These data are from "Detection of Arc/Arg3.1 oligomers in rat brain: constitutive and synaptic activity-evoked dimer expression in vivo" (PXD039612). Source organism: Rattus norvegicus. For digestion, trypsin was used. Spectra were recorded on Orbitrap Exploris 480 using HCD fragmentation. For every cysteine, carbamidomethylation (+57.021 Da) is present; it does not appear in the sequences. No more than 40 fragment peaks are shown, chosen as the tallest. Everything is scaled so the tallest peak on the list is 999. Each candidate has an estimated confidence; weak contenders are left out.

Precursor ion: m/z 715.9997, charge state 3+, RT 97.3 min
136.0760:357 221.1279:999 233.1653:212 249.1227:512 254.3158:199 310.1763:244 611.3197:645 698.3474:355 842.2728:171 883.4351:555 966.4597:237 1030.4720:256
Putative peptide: TFIFSDLEYM[Oxidation]GQSPGFYK (prob. 90%)
Mods: oxidation on M10; Elemental formula: C101H140N20O30S; Error: +0.4 ppm; Matched intensity: 83%; Cleavages seen: 6 of 17; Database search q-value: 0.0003; Source protein: Tryptophan--tRNA ligase, cytoplasmic (Wars1, Q6P7B0); Species: Rattus norvegicus; Measured neutral mass: 2144.977 Da; Order taken from the database: T1-F2, I3-Y9, G11-Q12, P14-F16, Y17-K18
Matched peaks:
136.0760 357 Imm-Y
221.1279 999 a2
233.1653 212 unassigned
249.1227 512 b2
254.3158 199 unassigned
310.1763 244 y2
611.3197 645 y5
698.3474 355 y6
842.2728 171 unassigned
883.4351 555 y8
966.4597 237 unassigned
1030.4720 256 y9